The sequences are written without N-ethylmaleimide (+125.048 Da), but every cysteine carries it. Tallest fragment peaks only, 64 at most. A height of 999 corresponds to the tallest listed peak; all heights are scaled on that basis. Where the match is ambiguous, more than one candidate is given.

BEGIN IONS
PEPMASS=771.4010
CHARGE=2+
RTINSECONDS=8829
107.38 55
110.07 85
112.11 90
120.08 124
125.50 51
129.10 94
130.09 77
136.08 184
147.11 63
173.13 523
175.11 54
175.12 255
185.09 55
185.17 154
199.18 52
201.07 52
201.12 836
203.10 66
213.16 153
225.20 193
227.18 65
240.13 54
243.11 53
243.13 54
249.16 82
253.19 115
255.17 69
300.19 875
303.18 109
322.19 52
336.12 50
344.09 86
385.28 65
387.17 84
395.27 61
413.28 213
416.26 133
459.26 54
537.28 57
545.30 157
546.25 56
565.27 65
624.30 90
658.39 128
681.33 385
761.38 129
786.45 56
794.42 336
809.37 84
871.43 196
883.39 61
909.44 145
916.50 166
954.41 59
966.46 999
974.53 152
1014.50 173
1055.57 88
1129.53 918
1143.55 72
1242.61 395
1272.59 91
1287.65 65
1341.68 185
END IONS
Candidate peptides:
#1 TVVLYGDLGSSQFR | 99%
Elemental formula: C69H108N18O22 | Calculated monoisotopic mass: 1540.7886 Da | Precursor mass error: -0.7 ppm | Matched intensity: 66% | Backbone bonds with an ion: 11 of 13 | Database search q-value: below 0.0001 | From protein: UDP-glucose:glycoprotein glucosyltransferase (Uggt, Q09332) | Location: 185-198 | Neutral mass: 1540.787 Da | Residues the ladder does not order: T1-V2, S11-Q12
Interpreted peaks: [(966.46, "y(9)"), (1129.53, "y(10)"), (300.19, "b(3)"), (201.12, "b(2)"), (173.13, "a(2)"), (1242.61, "y(11)"), (681.33, "y(6)"), (794.42, "y(7)"), (175.12, "y(1)"), (413.28, "b(4)"), (1341.68, "y(12)"), (136.08, "Imm-Y"), (185.17, "internal VL-CO"), (213.16, "internal VL"), (909.44, "y(8)"), (120.08, "Imm-F"), (624.30, "y(5)"), (385.28, "a(4)"), (565.27, "y(10)++"), (395.27, "b(4)-H2O"), (537.28, "y(4)"), (322.19, "y(2)"), (336.12, "internal YGD")]

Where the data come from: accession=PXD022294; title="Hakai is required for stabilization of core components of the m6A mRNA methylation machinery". Origin (species): Drosophila melanogaster. Conditions of this sample: strain: S2R+; material: cells; genotype: control knockdown (lacZ dsRNA). The protease used was trypsin. Mass spectrometer: Q Exactive Plus. Fragmentation method: HCD.